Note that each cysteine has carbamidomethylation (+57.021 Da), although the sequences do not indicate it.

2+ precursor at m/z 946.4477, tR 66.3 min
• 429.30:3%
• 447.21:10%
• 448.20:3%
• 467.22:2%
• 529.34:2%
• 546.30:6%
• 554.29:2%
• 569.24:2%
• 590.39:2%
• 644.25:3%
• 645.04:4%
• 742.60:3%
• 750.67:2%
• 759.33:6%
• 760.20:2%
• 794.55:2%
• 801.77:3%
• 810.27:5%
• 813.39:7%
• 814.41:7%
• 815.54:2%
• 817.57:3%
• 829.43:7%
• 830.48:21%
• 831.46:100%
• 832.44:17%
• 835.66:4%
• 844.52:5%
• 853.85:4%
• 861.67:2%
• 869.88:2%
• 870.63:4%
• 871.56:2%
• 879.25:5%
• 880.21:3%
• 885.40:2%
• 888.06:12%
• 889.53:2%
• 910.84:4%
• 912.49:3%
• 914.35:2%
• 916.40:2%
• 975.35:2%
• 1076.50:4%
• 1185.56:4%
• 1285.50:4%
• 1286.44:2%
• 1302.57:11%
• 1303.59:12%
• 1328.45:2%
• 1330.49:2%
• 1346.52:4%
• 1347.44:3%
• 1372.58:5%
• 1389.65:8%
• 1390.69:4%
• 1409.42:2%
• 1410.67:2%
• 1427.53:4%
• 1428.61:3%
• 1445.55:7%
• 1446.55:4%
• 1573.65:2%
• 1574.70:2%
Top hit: DASTQSPETSENVVKNSV - 99%
Formula: C76H126N22O34; Monoisotopic mass: 1890.8807 Da; Error: +0.1 ppm; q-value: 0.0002; Protein match: Uncharacterized protein C713.09 (SPBC713.09, Q9C1W6); Protein positions: 82-99
Fragment ions: 447.21: y4 | 448.20: y4 isotope | 546.30: y5 | 759.33: y7 | 760.20: y7 isotope | 888.06: b17++ | 975.35: y9 | 1076.50: y10 | 1285.50: y12-NH3 | 1286.44: y12-NH3 isotope | 1302.57: y12 | 1328.45: b13-H2O | 1346.52: b13 | 1347.44: b13 isotope | 1372.58: y13-NH3 | 1389.65: y13 | 1390.69: y13 isotope | 1427.53: b14-H2O | 1445.55: b14 | 1446.55: b14 isotope | 1573.65: b15 | 1574.70: b15 isotope

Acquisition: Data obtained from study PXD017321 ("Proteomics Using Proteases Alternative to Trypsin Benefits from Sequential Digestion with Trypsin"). The sample derives from Schizosaccharomyces pombe OY26. Cells lysed in RIPA with protease inhibitors, short in-gel run on 4-12% Bis-Tris gel, reduction/alkylation, in-gel digestion (AspN or GluC, 16 h), C18 StageTip desalting; nanoLC C18 110 min gradient, Orbitrap Elite, top-20 CID in ion trap. Protein digestion was performed with Asp-N. MS2 spectra: CID, acquired on LTQ Orbitrap Elite. Fragments were measured at unit resolution, so match them within 0.5 m/z.